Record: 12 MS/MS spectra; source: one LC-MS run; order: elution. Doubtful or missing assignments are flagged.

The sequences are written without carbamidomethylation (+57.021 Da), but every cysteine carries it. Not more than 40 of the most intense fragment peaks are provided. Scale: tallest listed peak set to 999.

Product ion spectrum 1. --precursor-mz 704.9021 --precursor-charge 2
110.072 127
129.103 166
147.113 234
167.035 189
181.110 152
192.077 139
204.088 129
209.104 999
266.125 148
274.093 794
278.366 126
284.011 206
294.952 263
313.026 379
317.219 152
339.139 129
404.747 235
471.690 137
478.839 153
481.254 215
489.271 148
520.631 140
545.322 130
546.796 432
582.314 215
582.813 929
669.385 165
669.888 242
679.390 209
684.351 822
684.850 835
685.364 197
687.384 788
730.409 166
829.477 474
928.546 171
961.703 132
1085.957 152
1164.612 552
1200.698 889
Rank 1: AHGSKVVAAVGDAVK
Confidence: 99%
Modified residues: none
Mass error: +4.4 ppm
Protein match: Hemoglobin subunit zeta (HBZ, P02008)
Species: Homo sapiens
Residues the ladder does not order: S4-K5, A8-V10, G11-D12
Fragment assignments:
110.072 127 = Imm-H
129.103 166 = y1-H2O
147.113 234 = y1
167.035 189 = ?
181.110 152 = a2
192.077 139 = ?
204.088 129 = ?
209.104 999 = b2
266.125 148 = b3
274.093 794 = ?
278.366 126 = ?
284.011 206 = ?
294.952 263 = ?
313.026 379 = ?
317.219 152 = y3
339.139 129 = ?
404.747 235 = ?
471.690 137 = ?
478.839 153 = ?
481.254 215 = b5
489.271 148 = y5
520.631 140 = ?
545.322 130 = ?
546.796 432 = b12++
582.314 215 = b13++
582.813 929 = ?
669.385 165 = y14++
669.888 242 = y14++ iso1
679.390 209 = b7
684.351 822 = ?
684.850 835 = ?
685.364 197 = ?
687.384 788 = ?
730.409 166 = y8
829.477 474 = y9
928.546 171 = y10
961.703 132 = ?
1085.957 152 = ?
1164.612 552 = ?
1200.698 889 = y13

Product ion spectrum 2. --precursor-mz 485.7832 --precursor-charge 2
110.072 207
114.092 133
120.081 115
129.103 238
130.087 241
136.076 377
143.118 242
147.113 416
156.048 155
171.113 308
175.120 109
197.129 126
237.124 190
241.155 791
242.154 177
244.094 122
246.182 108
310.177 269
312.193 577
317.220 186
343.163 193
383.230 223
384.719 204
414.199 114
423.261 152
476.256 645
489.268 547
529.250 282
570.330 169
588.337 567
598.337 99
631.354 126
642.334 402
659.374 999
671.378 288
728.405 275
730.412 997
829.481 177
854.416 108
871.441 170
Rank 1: [Acetyl]-VVAAVGDAVK
Confidence: 99%
Modified residues: acetylation on the N-terminus
Mass error: +2.4 ppm
Protein match: Hemoglobin subunit zeta (HBZ, P02008)
Species: Homo sapiens
Residues the ladder does not order: G6-D7
Fragment assignments:
110.072 207 = ?
114.092 133 = a1
120.081 115 = ?
129.103 238 = y1-H2O
130.087 241 = y1-NH3
136.076 377 = ?
143.118 242 = int(VA-CO)
147.113 416 = y1
156.048 155 = ?
171.113 308 = int(VA)
175.120 109 = ?
197.129 126 = ?
237.124 190 = ?
241.155 791 = b2
242.154 177 = ?
244.094 122 = int(GDA)
246.182 108 = y2
310.177 269 = ?
312.193 577 = b3
317.220 186 = y3
343.163 193 = int(AVGD)
383.230 223 = b4
384.719 204 = ?
414.199 114 = ?
423.261 152 = ?
476.256 645 = ?
489.268 547 = y5
529.250 282 = ?
570.330 169 = y6-H2O
588.337 567 = y6
598.337 99 = ?
631.354 126 = ?
642.334 402 = ?
659.374 999 = y7
671.378 288 = ?
728.405 275 = ?
730.412 997 = y8
829.481 177 = y9
854.416 108 = ?
871.441 170 = ?

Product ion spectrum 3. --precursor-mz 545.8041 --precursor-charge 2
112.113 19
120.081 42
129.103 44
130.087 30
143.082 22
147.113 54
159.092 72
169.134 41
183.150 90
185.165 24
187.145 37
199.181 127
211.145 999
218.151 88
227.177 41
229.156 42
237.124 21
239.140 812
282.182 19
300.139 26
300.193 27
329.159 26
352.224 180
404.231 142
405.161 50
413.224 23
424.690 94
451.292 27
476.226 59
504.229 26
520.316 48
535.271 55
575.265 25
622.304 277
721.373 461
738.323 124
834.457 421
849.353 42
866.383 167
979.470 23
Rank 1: [Acetyl]-TIIVSMWAK
Confidence: 99%
Modified residues: acetylation on the N-terminus
Mass error: +4.0 ppm
Protein match: Hemoglobin subunit zeta (HBZ, P02008)
Species: Homo sapiens
Residues the ladder does not order: T1-I2
Fragment assignments:
112.113 19 = ?
120.081 42 = ?
129.103 44 = y1-H2O
130.087 30 = y1-NH3
143.082 22 = ?
147.113 54 = y1
159.092 72 = Imm-W
169.134 41 = ?
183.150 90 = ?
185.165 24 = ?
187.145 37 = ?
199.181 127 = int(II-CO)
211.145 999 = ?
218.151 88 = y2
227.177 41 = int(II)
229.156 42 = a2
237.124 21 = ?
239.140 812 = b2-H2O
282.182 19 = int(IVS-H2O)
300.139 26 = ?
300.193 27 = int(IVS)
329.159 26 = ?
352.224 180 = b3-H2O
404.231 142 = y3
405.161 50 = int(SMW)
413.224 23 = ?
424.690 94 = ?
451.292 27 = b4-H2O
476.226 59 = ?
504.229 26 = int(VSMW)
520.316 48 = ?
535.271 55 = y4
575.265 25 = ?
622.304 277 = y5
721.373 461 = y6
738.323 124 = ?
834.457 421 = y7
849.353 42 = ?
866.383 167 = ?
979.470 23 = ?

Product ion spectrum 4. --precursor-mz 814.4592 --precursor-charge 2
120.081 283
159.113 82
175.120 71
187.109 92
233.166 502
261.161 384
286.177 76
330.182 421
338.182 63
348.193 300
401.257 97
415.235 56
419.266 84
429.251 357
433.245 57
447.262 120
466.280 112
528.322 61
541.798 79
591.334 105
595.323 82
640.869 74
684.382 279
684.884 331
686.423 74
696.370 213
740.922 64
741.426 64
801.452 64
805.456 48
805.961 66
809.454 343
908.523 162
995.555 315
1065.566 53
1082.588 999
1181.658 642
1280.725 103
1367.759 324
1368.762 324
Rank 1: FLSVVSSVLTEKYR
Confidence: 99%
Modified residues: none
Mass error: +3.5 ppm
Protein match: Hemoglobin subunit zeta (HBZ, P02008)
Species: Homo sapiens
Residues the ladder does not order: none
Fragment assignments:
120.081 283 = Imm-F
159.113 82 = int(SV-CO)
175.120 71 = y1
187.109 92 = int(SV)
233.166 502 = a2
261.161 384 = b2
286.177 76 = int(SVV)
330.182 421 = b3-H2O
338.182 63 = y2
348.193 300 = b3
401.257 97 = ?
415.235 56 = ?
419.266 84 = a4
429.251 357 = b4-H2O
433.245 57 = ?
447.262 120 = b4
466.280 112 = y3
528.322 61 = b5-H2O
541.798 79 = y9++
591.334 105 = y10++
595.323 82 = y4
640.869 74 = y11++
684.382 279 = y12++
684.884 331 = y12++ iso1
686.423 74 = ?
696.370 213 = y5
740.922 64 = y13++
741.426 64 = y13++ iso1
801.452 64 = b8-H2O
805.456 48 = p-H2O++
805.961 66 = p-H2O++ iso1
809.454 343 = y6
908.523 162 = y7
995.555 315 = y8
1065.566 53 = y9-NH3
1082.588 999 = y9
1181.658 642 = y10
1280.725 103 = y11
1367.759 324 = y12
1368.762 324 = y12 iso1

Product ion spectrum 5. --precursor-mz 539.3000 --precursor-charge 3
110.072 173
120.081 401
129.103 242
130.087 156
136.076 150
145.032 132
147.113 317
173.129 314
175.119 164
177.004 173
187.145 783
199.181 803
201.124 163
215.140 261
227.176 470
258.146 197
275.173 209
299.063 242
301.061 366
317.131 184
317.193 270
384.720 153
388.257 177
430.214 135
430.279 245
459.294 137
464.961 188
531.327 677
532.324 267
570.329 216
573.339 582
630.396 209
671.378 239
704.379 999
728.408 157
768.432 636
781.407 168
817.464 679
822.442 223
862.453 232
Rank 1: LLLDN[Deamidated]TQIMNALQK
Confidence: 55%
Other contenders: LLLDNTQ[Deamidated]IMNALQK (30%); LLLDNTQIMNALQK selected as M+1 (10%)
Protein match: Origin recognition complex subunit 4 (ORC4, O43929)
Species: Homo sapiens
Fragment assignments, assuming the first:
110.072 173 = ?
120.081 401 = ?
129.103 242 = y1-H2O
130.087 156 = y1-NH3
136.076 150 = ?
145.032 132 = ?
147.113 317 = y1
173.129 314 = ?
175.119 164 = ?
177.004 173 = ?
187.145 783 = ?
199.181 803 = a2
201.124 163 = ?
215.140 261 = ?
227.176 470 = b2
258.146 197 = y2-NH3
275.173 209 = y2
299.063 242 = ?
301.061 366 = ?
317.131 184 = int(MNA)
317.193 270 = ?
384.720 153 = ?
388.257 177 = y3
430.214 135 = int(IMNA)
430.279 245 = ?
459.294 137 = y4
464.961 188 = ?
531.327 677 = ?
532.324 267 = ?
570.329 216 = ?
573.339 582 = y5
630.396 209 = ?
671.378 239 = ?
704.379 999 = y6
728.408 157 = ?
768.432 636 = ?
781.407 168 = b7-H2O
817.464 679 = y7
822.442 223 = ?
862.453 232 = ?

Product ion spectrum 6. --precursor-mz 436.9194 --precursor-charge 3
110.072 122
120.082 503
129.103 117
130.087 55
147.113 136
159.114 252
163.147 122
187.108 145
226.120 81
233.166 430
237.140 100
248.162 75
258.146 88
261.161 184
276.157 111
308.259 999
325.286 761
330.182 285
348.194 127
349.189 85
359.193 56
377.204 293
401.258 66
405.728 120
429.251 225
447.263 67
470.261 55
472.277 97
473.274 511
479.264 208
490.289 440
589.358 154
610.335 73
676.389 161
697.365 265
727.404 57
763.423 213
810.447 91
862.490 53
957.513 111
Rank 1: FLSVVSSVLTEK
Confidence: 99%
Modified residues: none
Mass error: +2.1 ppm
Protein match: Hemoglobin subunit zeta (HBZ, P02008)
Species: Homo sapiens
Residues the ladder does not order: F1-L2
Fragment assignments:
110.072 122 = ?
120.082 503 = Imm-F
129.103 117 = y1-H2O
130.087 55 = y1-NH3
147.113 136 = y1
159.114 252 = int(SV-CO)
163.147 122 = ?
187.108 145 = int(SV)
226.120 81 = ?
233.166 430 = a2
237.140 100 = ?
248.162 75 = ?
258.146 88 = y2-H2O
261.161 184 = b2
276.157 111 = y2
308.259 999 = ?
325.286 761 = ?
330.182 285 = b3-H2O
348.194 127 = b3
349.189 85 = ?
359.193 56 = y3-H2O
377.204 293 = y3
401.258 66 = ?
405.728 120 = ?
429.251 225 = b4-H2O
447.263 67 = b4
470.261 55 = ?
472.277 97 = y4-H2O
473.274 511 = ?
479.264 208 = ?
490.289 440 = y4
589.358 154 = y5
610.335 73 = ?
676.389 161 = y6
697.365 265 = ?
727.404 57 = ?
763.423 213 = y7
810.447 91 = ?
862.490 53 = y8
957.513 111 = ?

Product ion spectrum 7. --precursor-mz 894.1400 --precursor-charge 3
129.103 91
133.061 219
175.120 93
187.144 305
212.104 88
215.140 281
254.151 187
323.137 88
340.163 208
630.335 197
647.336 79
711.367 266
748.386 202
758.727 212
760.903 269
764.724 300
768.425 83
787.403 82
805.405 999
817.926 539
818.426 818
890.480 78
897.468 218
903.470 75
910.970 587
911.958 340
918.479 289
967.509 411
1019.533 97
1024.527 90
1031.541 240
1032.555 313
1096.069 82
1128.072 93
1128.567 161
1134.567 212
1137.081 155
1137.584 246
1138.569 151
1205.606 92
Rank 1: TIIVSM[Oxidation]WAKISTQADTIGTETLER
Confidence: 90%
Modified residues: oxidation on M6
Mass error: +7.2 ppm
Protein match: Hemoglobin subunit zeta (HBZ, P02008)
Species: Homo sapiens
Residues the ladder does not order: T1-I2, I3-A8, I10-Q13, T16-I17, E20-E23
Fragment assignments:
129.103 91 = ?
133.061 219 = ?
175.120 93 = y1
187.144 305 = a2
212.104 88 = ?
215.140 281 = b2
254.151 187 = ?
323.137 88 = ?
340.163 208 = ?
630.335 197 = ?
647.336 79 = y5
711.367 266 = ?
748.386 202 = y6
758.727 212 = ?
760.903 269 = ?
764.724 300 = ?
768.425 83 = ?
787.403 82 = y7-H2O
805.405 999 = y7
817.926 539 = y15++
818.426 818 = y15++ iso1
890.480 78 = a8
897.468 218 = ?
903.470 75 = ?
910.970 587 = ?
911.958 340 = ?
918.479 289 = b8
967.509 411 = ?
1019.533 97 = y9
1024.527 90 = ?
1031.541 240 = ?
1032.555 313 = ?
1096.069 82 = ?
1128.072 93 = ?
1128.567 161 = ?
1134.567 212 = y10
1137.081 155 = ?
1137.584 246 = ?
1138.569 151 = ?
1205.606 92 = y11

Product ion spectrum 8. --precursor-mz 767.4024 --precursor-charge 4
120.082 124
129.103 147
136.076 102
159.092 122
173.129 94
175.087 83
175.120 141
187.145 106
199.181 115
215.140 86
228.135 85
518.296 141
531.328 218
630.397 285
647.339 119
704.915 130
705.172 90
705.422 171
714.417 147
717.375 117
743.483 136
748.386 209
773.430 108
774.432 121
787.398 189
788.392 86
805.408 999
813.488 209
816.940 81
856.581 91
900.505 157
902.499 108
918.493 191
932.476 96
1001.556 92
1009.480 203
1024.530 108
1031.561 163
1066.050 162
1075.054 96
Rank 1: TERTIIVSM[Oxidation]WAKISTQADTIGTETLER
Confidence: 90%
Modified residues: oxidation on M9
Mass error: +3.3 ppm
Protein match: Hemoglobin subunit zeta (HBZ, P02008)
Species: Homo sapiens
Residues the ladder does not order: T1-I6, S8-I13, T15-D18, T24-E26
Fragment assignments:
120.082 124 = ?
129.103 147 = ?
136.076 102 = ?
159.092 122 = Imm-W
173.129 94 = ?
175.087 83 = ?
175.120 141 = y1
187.145 106 = int(TI-CO)
199.181 115 = ?
215.140 86 = int(TI)
228.135 85 = ?
518.296 141 = y4
531.328 218 = ?
630.397 285 = ?
647.339 119 = y5
704.915 130 = ?
705.172 90 = ?
705.422 171 = ?
714.417 147 = b6
717.375 117 = ?
743.483 136 = ?
748.386 209 = y6
773.430 108 = b13++
774.432 121 = ?
787.398 189 = y7-H2O
788.392 86 = ?
805.408 999 = y7
813.488 209 = b7
816.940 81 = b14++
856.581 91 = ?
900.505 157 = ?
902.499 108 = ?
918.493 191 = y8
932.476 96 = ?
1001.556 92 = ?
1009.480 203 = ?
1024.530 108 = b18++
1031.561 163 = ?
1066.050 162 = b19-H2O++
1075.054 96 = b19++

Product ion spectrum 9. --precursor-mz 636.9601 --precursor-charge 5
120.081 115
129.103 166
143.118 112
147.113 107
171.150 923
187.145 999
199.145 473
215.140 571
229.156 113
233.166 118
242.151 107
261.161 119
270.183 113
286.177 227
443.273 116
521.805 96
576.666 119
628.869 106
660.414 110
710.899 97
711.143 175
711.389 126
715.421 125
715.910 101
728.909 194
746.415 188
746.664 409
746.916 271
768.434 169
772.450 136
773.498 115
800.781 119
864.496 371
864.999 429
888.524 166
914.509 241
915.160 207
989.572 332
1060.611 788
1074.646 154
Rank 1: VVAAVGDAVKSIDDIGGALSKLSELHAYILR
Confidence: 60%
Fragment assignments:
120.081 115 = ?
129.103 166 = ?
143.118 112 = ?
147.113 107 = ?
171.150 923 = a2
187.145 999 = ?
199.145 473 = b2
215.140 571 = ?
229.156 113 = ?
233.166 118 = ?
242.151 107 = int(VAA)
261.161 119 = ?
270.183 113 = b3
286.177 227 = ?
443.273 116 = y7++
521.805 96 = ?
576.666 119 = y16+++
628.869 106 = ?
660.414 110 = ?
710.899 97 = ?
711.143 175 = ?
711.389 126 = ?
715.421 125 = y12++
715.910 101 = ?
728.909 194 = ?
746.415 188 = ?
746.664 409 = ?
746.916 271 = b16-H2O++
768.434 169 = ?
772.450 136 = y6
773.498 115 = ?
800.781 119 = ?
864.496 371 = y16++
864.999 429 = y16++ iso1
888.524 166 = ?
914.509 241 = y26+++
915.160 207 = ?
989.572 332 = ?
1060.611 788 = ?
1074.646 154 = ?

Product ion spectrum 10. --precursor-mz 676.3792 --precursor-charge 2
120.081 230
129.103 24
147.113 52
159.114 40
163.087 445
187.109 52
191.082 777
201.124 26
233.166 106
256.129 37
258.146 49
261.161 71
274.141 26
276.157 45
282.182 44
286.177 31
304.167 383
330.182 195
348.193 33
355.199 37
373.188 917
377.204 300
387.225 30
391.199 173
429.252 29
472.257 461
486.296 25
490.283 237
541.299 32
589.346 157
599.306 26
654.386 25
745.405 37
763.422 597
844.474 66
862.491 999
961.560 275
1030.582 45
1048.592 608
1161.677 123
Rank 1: [Carbamyl]-FLSVVSSVLTEK
Confidence: 99%
Modified residues: carbamylation on the N-terminus
Mass error: +3.2 ppm
Protein match: Hemoglobin subunit zeta (HBZ, P02008)
Species: Homo sapiens
Residues the ladder does not order: S6-L9
Fragment assignments:
120.081 230 = Imm-F
129.103 24 = y1-H2O
147.113 52 = y1
159.114 40 = int(SV-CO)
163.087 445 = a1
187.109 52 = int(SV)
191.082 777 = b1
201.124 26 = int(LS)
233.166 106 = ?
256.129 37 = int(VSS-H2O)
258.146 49 = y2-H2O
261.161 71 = ?
274.141 26 = int(VSS)
276.157 45 = y2
282.182 44 = ?
286.177 31 = int(SVV)
304.167 383 = b2
330.182 195 = y6-NH3++
348.193 33 = ?
355.199 37 = ?
373.188 917 = b3-H2O
377.204 300 = y3
387.225 30 = int(SSVL)
391.199 173 = b3
429.252 29 = ?
472.257 461 = b4-H2O
486.296 25 = ?
490.283 237 = ?
541.299 32 = ?
589.346 157 = ?
599.306 26 = ?
654.386 25 = ?
745.405 37 = y7-H2O
763.422 597 = y7
844.474 66 = y8-H2O
862.491 999 = y8
961.560 275 = y9
1030.582 45 = y10-H2O
1048.592 608 = y10
1161.677 123 = y11

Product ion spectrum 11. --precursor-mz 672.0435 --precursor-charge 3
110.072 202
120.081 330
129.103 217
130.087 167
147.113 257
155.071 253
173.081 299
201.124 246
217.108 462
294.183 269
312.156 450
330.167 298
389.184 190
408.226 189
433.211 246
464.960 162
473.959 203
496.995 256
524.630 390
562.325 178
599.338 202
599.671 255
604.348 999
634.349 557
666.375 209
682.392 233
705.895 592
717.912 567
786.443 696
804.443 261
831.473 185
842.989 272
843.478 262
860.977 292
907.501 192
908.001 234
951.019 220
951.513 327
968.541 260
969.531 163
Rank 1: LSELHAYILRVDPVNFK
Confidence: 99%
Modified residues: none
Mass error: +1.9 ppm
Protein match: Hemoglobin subunit zeta (HBZ, P02008)
Species: Homo sapiens
Residues the ladder does not order: Y7-D12, P13-V14
Fragment assignments:
110.072 202 = Imm-H
120.081 330 = Imm-F
129.103 217 = y1-H2O
130.087 167 = y1-NH3
147.113 257 = y1
155.071 253 = ?
173.081 299 = ?
201.124 246 = b2
217.108 462 = ?
294.183 269 = y2
312.156 450 = b3-H2O
330.167 298 = b3
389.184 190 = ?
408.226 189 = y3
433.211 246 = ?
464.960 162 = ?
473.959 203 = ?
496.995 256 = ?
524.630 390 = ?
562.325 178 = y14+++
599.338 202 = ?
599.671 255 = ?
604.348 999 = y5
634.349 557 = y16+++
666.375 209 = p-NH3+++
682.392 233 = y11++
705.895 592 = b12++
717.912 567 = y12++
786.443 696 = y13++
804.443 261 = ?
831.473 185 = ?
842.989 272 = y14++
843.478 262 = ?
860.977 292 = b15++
907.501 192 = y15++
908.001 234 = y15++ iso1
951.019 220 = y16++
951.513 327 = y16++ iso1
968.541 260 = ?
969.531 163 = ?

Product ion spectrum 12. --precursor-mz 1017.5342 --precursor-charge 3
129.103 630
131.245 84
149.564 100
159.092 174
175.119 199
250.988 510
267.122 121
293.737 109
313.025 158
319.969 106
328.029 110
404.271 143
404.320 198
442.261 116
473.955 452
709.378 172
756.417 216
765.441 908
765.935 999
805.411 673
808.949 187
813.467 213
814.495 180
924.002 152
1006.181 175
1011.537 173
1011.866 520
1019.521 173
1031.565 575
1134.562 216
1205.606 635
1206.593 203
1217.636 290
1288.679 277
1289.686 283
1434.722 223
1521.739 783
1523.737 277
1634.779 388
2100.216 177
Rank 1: TERTIIVSMWAKISTQADTIGTETLER
Confidence: 90%
Modified residues: none
Mass error: +1.8 ppm
Protein match: Hemoglobin subunit zeta (HBZ, P02008)
Species: Homo sapiens
Residues the ladder does not order: T1-V7, S8-M9, K12-I13, T15-Q16, T19-I20, G21-E26
Fragment assignments:
129.103 630 = ?
131.245 84 = ?
149.564 100 = ?
159.092 174 = Imm-W
175.119 199 = y1
250.988 510 = ?
267.122 121 = ?
293.737 109 = ?
313.025 158 = ?
319.969 106 = ?
328.029 110 = ?
404.271 143 = ?
404.320 198 = ?
442.261 116 = ?
473.955 452 = ?
709.378 172 = ?
756.417 216 = b13-H2O++
765.441 908 = b13++
765.935 999 = ?
805.411 673 = y7
808.949 187 = b14++
813.467 213 = b7
814.495 180 = ?
924.002 152 = ?
1006.181 175 = ?
1011.537 173 = p-H2O+++
1011.866 520 = p-NH3+++
1019.521 173 = y9
1031.565 575 = b9
1134.562 216 = y10
1205.606 635 = y11
1206.593 203 = ?
1217.636 290 = b10
1288.679 277 = b11
1289.686 283 = b11 iso1
1434.722 223 = y13
1521.739 783 = y14
1523.737 277 = ?
1634.779 388 = ?
2100.216 177 = ?

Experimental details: The sample under study is from Homo sapiens. Protein cleavage by trypsin. Fragmentation = HCD.